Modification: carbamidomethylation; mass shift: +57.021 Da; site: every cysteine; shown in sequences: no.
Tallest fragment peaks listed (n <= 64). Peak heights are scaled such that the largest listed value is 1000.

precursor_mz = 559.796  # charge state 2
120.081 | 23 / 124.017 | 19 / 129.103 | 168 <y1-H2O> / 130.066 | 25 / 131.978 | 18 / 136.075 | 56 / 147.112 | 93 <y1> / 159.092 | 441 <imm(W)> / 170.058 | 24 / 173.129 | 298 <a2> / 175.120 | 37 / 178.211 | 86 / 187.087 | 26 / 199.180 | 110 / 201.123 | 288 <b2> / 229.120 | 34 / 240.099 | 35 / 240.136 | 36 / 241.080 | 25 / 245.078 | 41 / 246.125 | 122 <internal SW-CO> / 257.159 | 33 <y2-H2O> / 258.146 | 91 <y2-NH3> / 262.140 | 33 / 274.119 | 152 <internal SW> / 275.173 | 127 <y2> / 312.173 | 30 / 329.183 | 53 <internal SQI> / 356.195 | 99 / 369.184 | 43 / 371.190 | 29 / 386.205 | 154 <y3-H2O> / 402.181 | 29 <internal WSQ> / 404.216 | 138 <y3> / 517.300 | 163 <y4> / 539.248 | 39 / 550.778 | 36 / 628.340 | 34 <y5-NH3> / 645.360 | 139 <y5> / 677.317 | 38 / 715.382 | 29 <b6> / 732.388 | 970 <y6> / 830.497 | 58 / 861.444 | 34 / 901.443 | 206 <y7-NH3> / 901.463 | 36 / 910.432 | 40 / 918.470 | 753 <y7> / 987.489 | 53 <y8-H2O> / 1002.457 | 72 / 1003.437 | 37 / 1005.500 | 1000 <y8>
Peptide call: ISWSQIEQK
Estimated confidence: high
Runners-up: none
PTMs: none
Matched intensity: 82%
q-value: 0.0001
Protein match: Glycine--tRNA ligase (LOC113494610, A0A7E5VKI3)
Position in protein: 709-717
Organism: Trichoplusia ni
Measured neutral mass: 1117.577 Da

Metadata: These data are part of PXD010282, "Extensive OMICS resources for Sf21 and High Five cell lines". The study's record names Spodoptera frugiperda and Trichoplusia ni. Sample conditions: strain: High Five; material: cells; extract: tryptic peptides, high pH reversed-phase prefractionated; method: MaxQuant Andromeda peak list, HCD FTMS. Proteins were cut into peptides with trypsin. Where isotope peaks gave a fragment's charge, it was converted to its singly charged m/z.